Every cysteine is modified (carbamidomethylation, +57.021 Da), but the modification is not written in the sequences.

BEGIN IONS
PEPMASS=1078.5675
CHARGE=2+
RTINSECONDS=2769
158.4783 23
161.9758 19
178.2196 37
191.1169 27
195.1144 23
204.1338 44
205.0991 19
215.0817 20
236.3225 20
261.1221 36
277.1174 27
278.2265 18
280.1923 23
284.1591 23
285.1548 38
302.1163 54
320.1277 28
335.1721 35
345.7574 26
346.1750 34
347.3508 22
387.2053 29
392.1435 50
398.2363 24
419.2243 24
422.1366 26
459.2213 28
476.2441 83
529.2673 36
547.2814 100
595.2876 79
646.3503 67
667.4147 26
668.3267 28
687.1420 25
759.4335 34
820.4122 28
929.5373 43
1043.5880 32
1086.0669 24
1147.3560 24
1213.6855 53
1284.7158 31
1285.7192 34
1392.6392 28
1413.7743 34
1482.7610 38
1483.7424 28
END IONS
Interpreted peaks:
205.10  a2+
215.08  b2-H2O+
285.15  GIN internal
302.12  b3-H2O+
320.13  b3+
398.24  INGL internal
419.22  y4+
459.22  y5-NH3+
476.24  y5+
529.27  y6-H2O+
547.28  y6+
646.35  y7+
759.43  y8+
929.54  y10+
1043.59  y11+
1213.69  y13+
1284.72  y14+
1285.72  y14+ iso1
Best hit: MTSLYYLAGINGLLVAGTGNK (confidence 99%)
Formula: C97H158N24O29S
Theoretical neutral mass: 2155.1347 Da
Share of listed intensity explained: 45%
Backbone bonds with an ion: 10 of 20
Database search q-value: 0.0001
From protein: NH(3)-dependent NAD(+) synthetase (Fjoh_1792, A5FJ01)
Residues: 127-147
Measured neutral mass: 2155.120 Da
Residues whose order the peaks leave open: M1-S3, L4-L7, G9-I10, G12-L13, T18-K21

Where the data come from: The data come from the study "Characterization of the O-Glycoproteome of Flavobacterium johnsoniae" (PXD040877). Organism of origin: Flavobacterium johnsoniae UW101. Conditions of this sample: strain: UW101; material: soluble fraction; extract: SDS-PAGE gel bands, trypsin digest. Digestion protease: trypsin. Data were collected on Orbitrap Fusion Lumos.